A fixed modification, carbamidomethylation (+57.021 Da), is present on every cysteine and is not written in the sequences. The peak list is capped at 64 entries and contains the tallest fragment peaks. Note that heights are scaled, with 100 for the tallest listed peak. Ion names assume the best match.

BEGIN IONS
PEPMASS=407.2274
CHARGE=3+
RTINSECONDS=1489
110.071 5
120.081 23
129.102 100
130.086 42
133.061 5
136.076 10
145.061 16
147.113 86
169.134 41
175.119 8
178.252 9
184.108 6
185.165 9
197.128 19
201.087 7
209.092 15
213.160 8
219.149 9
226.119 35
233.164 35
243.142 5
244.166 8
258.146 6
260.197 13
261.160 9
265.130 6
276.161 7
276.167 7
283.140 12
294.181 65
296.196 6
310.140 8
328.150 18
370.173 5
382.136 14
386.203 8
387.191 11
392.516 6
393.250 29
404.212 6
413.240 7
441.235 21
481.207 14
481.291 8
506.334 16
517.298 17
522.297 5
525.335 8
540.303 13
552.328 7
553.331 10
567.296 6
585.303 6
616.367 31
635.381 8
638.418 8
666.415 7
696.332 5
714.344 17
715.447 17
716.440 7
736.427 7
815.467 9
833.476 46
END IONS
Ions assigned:
y1-H2O	129.10
y1	147.11
y2	294.18
y7	833.48
y1-NH3	130.09
y3	393.25
imm. F	120.08
int PTEI	441.24
y3(2+)	197.13
int PTE	328.15
b7	714.34
y4	506.33
b2	145.06
int PTEIV	540.30
int IV-CO	185.17
y7-H2O	815.47
y5	635.38
int PTE-H2O	310.14
y8(2+)	481.29
int IV	213.16
y6	736.43
b6	585.30
b6-H2O	567.30
b4-NH3	370.17
b7-H2O	696.33
Match: SGNKPTEIVFK - 0.99
Formula: C55H90N14O17 | Monoisotopic mass: 1218.6608 Da | Precursor mass error: -0.4 ppm | Matched intensity: 57% | Bonds covered: 9 of 10 | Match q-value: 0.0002 | Protein: Copper amine oxidase-like protein (Moth_2343, Q2RG10) | Measured neutral mass: 1218.660 Da | Peptide ends: one end was not made by the enzyme | Order not shown by the fragments: S1-G2

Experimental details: Sample from Moorella thermoacetica ATCC 39073. Experimental condition: strain: ATCC 39073. The proteins had been digested by trypsin. Fragmentation by HCD; spectra measured on Orbitrap Fusion Lumos.